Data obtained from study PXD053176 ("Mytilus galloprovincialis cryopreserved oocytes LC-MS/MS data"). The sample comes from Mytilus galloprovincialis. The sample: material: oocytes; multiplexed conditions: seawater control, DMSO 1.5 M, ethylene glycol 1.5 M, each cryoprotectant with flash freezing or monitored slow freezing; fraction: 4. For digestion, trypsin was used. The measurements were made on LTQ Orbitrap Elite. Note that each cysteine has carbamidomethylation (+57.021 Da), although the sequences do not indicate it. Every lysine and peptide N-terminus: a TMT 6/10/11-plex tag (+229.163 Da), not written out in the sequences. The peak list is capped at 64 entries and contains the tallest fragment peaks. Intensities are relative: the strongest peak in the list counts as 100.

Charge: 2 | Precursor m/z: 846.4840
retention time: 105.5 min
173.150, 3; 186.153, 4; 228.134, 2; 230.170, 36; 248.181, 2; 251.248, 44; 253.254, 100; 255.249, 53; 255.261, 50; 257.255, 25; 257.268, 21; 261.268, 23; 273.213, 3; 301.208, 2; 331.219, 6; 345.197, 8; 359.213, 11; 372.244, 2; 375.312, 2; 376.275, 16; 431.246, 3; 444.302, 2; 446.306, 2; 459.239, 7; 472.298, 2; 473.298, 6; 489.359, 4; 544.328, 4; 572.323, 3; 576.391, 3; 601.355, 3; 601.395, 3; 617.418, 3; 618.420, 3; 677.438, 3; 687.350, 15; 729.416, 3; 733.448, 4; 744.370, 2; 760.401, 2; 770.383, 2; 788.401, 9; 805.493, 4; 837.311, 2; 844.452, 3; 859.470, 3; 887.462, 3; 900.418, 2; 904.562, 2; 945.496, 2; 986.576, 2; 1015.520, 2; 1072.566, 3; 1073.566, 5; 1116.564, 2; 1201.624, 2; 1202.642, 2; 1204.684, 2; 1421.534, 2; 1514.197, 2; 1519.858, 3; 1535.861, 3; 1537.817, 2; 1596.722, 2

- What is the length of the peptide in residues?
  11 amino acid residues.

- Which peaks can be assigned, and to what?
  - 230.170: cleaved tag
- 345.197: b1
- 376.275: y1
- 431.246: a2
- 459.239: b2
- 489.359: y2
- 544.328: a3
- 572.323: b3
- 576.391: y3
- 677.438: y4
- 687.350: b4
- 760.401: a5
- 770.383: b5-H2O
- 788.401: b5
- 805.493: y5
- 859.470: a6
- 887.462: b6
- 904.562: y6
- 1015.520: b7
- 1116.564: b8

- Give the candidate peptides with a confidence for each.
  DNLDTVQTSLK
Certainty: confident

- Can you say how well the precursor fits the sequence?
  Computed m/z 846.4826, giving +1.6 ppm error.

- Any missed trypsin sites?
  None present.

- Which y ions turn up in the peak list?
  y1, y2, y3, y4, y5 and y6.

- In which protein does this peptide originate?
  Eukaryotic translation initiation factor 3 subunit M (MGAL_10B009980, A0A8B6FAS4), residues 362 to 372.